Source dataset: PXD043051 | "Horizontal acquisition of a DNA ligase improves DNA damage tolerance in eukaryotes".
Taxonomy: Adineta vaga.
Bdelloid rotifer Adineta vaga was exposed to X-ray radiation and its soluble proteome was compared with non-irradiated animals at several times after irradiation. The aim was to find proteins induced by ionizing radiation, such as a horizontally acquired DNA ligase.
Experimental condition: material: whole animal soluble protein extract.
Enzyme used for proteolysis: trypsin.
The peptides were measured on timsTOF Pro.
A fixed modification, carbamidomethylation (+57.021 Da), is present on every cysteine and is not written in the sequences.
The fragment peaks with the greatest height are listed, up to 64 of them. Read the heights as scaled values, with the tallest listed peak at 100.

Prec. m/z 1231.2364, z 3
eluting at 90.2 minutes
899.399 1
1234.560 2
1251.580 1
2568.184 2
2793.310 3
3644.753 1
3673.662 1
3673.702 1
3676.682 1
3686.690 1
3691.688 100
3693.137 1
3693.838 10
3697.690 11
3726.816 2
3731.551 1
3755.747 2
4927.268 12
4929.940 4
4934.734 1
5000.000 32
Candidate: VGYVSFDMPQPGDMAFDKPYSEATAQLIDDEVR (low, 60%)
Labelled peaks: b_8 = 899.399, y_23 = 2568.184, y_25 = 2793.310, prec = 3691.688